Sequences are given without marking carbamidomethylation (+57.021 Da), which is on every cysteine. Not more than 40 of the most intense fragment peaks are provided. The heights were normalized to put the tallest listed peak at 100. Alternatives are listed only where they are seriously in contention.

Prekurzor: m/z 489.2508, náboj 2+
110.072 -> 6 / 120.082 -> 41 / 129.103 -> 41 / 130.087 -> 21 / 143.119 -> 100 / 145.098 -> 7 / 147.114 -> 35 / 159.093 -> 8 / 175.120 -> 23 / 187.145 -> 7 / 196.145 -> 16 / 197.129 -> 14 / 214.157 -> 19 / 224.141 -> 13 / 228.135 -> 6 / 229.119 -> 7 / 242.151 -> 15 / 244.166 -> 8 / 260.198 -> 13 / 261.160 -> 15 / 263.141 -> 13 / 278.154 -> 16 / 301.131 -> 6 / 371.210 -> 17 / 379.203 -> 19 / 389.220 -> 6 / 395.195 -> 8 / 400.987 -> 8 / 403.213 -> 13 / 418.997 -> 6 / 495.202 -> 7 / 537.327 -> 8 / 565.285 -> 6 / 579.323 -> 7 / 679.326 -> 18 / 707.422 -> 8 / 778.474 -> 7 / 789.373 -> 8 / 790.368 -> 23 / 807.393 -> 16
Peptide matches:
1. GIQNWTMK - 99%
Chemical formula: C43H68N12O12S | Protein match: Sodium-dependent phosphate transport protein 2B (SLC34A2, O95436) | Organism: Homo sapiens | Observed mass: 976.487 Da | Order not shown by the fragments: G1-I2
Fragment ions:
129.103,y1-H2O
130.087,y1-NH3
143.119,a2
147.114,y1
159.093,Imm-W
214.157,int. IQ-CO
242.151,int. IQ
278.154,y2
301.131,int. NW
379.203,y3
395.195,y6-H2O²⁺
565.285,y4
679.326,y5
789.373,y6-H2O
790.368,y6-NH3
807.393,y6

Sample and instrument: Sampled organism(s): Homo sapiens. Fragmentation method: HCD.